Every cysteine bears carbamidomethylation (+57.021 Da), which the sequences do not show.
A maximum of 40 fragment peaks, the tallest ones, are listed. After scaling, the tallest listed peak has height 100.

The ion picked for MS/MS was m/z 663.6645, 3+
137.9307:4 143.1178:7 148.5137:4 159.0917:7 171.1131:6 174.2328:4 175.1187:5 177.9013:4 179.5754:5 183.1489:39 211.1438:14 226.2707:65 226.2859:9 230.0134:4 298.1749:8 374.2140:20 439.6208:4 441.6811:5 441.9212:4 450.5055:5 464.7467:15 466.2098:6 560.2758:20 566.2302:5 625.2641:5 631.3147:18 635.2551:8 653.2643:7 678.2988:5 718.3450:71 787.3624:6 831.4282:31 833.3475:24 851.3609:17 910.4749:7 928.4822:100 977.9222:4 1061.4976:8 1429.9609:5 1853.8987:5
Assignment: AVTM[Oxidation]M[Oxidation]SPTPLPLSAADAQR [0.99]
Modified residues: oxidation on M4 and oxidation on M5
Chemical formula: C83H141N23O29S2
Theoretical neutral mass: 1987.9707 Da
Cleavages seen: 11 of 18
Protein: Eukaryotic translation initiation factor 3 subunit A (CHLRE_13g564250v5, A0A2K3CZ51)
Marked peaks: a2+ at 143.1178, b2+ at 171.1131, y1+ at 175.1187, int. PL-CO at 183.1489, int. PL at 211.1438, int. PLS at 298.1749, y3+ at 374.2140, y9++ at 464.7467, y5+ at 560.2758, b5+ at 566.2302, a6+ at 625.2641, y6+ at 631.3147, b6-H2O+ at 635.2551, b6+ at 653.2643, y7+ at 718.3450, b8-CH4SO+ at 787.3624, y8+ at 831.4282, b8-H2O+ at 833.3475, b8+ at 851.3609, y9-H2O+ at 910.4749, y9+ at 928.4822, b10+ at 1061.4976

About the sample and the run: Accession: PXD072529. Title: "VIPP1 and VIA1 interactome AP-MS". Organisms in this study: Synechocystis sp. PCC 6803 and Chlamydomonas reinhardtii. Enzymatic digestion was performed using trypsin. Frag. method: HCD.